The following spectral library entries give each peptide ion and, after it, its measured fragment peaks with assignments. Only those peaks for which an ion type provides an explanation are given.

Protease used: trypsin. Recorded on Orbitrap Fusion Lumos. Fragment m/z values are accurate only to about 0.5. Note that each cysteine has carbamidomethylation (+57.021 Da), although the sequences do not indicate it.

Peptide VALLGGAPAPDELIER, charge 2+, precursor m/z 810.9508
171.12=6[b2] 284.21=12[b3] 520.27=7[y9²⁺]
582.36=6[b7] 659.18=11[y5] 871.61=19[y7]
942.64=6[y8] 1022.57=8[y9-NH3] 1039.58=100[y9]
1110.73=11[y10] 1167.73=15[y11] 1224.67=67[y12]
1337.88=15[y13]
Est. probability: 0.99

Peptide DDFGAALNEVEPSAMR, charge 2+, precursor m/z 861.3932
435.27=24[b4] 506.23=30[b5] 561.32=62[y5]
577.37=33[b6] 690.39=44[y6 or b7] 789.38=43[y7]
918.45=31[y8] 1032.53=100[y9] 1145.64=87[y10]
1216.67=82[y11] 1287.74=21[y12] 1344.72=25[y13]
Est. probability: 0.99

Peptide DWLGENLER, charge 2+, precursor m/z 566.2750
175.14=2[y1] 274.12=27[a2] 284.12=8[b2-H2O]
302.17=31[b2] 472.28=1[b4] 531.31=9[y4]
660.37=10[y5] 700.35=3[y6-NH3] 717.38=100[y6]
813.51=3[y7-NH3] 830.48=83[y7]
Est. probability: 0.99

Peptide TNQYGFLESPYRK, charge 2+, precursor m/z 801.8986
216.10=8[b2] 327.15=6[b3-NH3] 344.23=16[b3]
479.33=5[a4] 507.30=4[b4] 563.39=16[y4]
621.53=4[y10-H2O²⁺] 633.45=4[y5-NH3] 650.39=31[y5]
694.58=12[y11²⁺] 711.34=5[b6] 761.49=7[y6-H2O]
779.46=32[y6] 793.17=16[prec-H2O²⁺] 892.55=38[y7]
1039.61=23[y8] 1079.68=6[y9-NH3] 1096.65=100[y9]
1241.72=6[y10-H2O] 1259.71=76[y10] 1387.75=21[y11]
Est. probability: 0.99